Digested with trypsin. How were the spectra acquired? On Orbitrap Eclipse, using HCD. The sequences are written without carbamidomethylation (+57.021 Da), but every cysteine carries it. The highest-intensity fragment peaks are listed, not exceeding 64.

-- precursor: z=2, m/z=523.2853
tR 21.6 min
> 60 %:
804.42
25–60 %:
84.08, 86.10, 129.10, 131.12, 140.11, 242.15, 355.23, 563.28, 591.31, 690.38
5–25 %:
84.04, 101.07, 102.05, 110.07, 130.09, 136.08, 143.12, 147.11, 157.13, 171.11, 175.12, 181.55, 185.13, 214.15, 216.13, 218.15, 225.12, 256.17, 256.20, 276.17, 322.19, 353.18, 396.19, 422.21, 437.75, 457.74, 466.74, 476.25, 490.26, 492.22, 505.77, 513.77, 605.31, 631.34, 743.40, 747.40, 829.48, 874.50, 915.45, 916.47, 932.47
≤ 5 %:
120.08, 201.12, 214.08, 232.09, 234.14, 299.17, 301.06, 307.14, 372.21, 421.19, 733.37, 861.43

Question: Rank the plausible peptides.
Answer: LQGK[Propionyl]SAETR (90%)

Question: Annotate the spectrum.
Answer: 84.04 (imm. E-18) | 86.10 (imm. L/I) | 101.07 (imm. Q) | 102.05 (imm. E) | 175.12 (y1) | 214.15 (a2) | 225.12 (b2-17) | 242.15 (b2) | 276.17 (y2) | 299.17 (b3) | 457.74 (y8-18(2+)) | 466.74 (y8(2+)) | 476.25 (y4) | 563.28 (y5) | 747.40 (y6) | 804.42 (y7) | 915.45 (y8-17) | 932.47 (y8)

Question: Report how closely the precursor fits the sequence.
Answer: Calculation gives m/z 523.2855, hence an error of -0.3 ppm.

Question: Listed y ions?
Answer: y1, y2, y4, y5, y6, y7 and y8.

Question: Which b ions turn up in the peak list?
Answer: b2 and b3.

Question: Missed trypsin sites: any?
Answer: Zero.